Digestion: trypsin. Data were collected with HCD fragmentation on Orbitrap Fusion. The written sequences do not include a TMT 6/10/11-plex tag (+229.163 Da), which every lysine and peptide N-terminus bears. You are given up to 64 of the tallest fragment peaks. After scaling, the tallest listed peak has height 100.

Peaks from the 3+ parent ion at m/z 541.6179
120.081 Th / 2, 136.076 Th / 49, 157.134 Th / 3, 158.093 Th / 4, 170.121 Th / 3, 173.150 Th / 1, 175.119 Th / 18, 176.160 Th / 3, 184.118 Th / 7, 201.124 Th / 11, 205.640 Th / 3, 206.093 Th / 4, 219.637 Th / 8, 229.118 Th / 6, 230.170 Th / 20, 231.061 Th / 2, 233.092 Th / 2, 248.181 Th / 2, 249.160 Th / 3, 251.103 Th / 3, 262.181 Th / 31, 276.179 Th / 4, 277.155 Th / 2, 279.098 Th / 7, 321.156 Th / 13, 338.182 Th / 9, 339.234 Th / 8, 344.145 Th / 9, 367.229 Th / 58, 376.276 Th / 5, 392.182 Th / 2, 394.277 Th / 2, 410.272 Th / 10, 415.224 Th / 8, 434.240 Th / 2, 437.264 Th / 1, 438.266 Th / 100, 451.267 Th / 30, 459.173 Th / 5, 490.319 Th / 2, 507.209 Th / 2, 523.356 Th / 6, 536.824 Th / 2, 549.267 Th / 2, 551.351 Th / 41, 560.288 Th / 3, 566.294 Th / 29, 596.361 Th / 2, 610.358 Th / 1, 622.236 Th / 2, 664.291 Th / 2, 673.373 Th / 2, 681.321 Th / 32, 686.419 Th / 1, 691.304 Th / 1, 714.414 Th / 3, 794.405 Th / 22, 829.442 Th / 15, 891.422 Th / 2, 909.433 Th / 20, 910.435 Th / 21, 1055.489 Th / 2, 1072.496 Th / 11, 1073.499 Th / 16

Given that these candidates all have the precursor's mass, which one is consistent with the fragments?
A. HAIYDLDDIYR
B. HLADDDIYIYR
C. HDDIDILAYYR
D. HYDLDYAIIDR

A, peptide HAIYDLDDIYR. The counts of b and y ions that match are 17 for A, 8 for B, 4 for C and 3 for D.

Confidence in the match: 99%
Ions assigned: 175.119: y1, 338.182: y2, 451.267: y3, 566.294: y4, 681.321: y5, 794.405: y6, 909.433: y7, 1072.496: y8, 367.229: b1, 184.118: b1 2+, 438.266: b2, 219.637: b2 2+, 551.351: b3, 276.179: b3 2+, 714.414: b4, 829.442: b5, 415.224: b5 2+, 158.093: y1-NH3, 321.156: y2-NH3, 434.240: y3-NH3, 549.267: y4-NH3, 664.291: y5-NH3, 891.422: y7-H2O, 339.234: a1, 410.272: a2, 523.356: a3, 686.419: a4, 201.124: internal DL-CO, 229.118: internal DL, 231.061: internal DD, 249.160: internal IY-CO, 251.103: internal YD-CO, 277.155: internal IY, 279.098: internal YD, 344.145: internal DLD, 392.182: internal IYD, 459.173: internal DLDD, 507.209: internal YDLD, 136.076: imm Y, 230.170: whole tag, 910.435: y7 iso1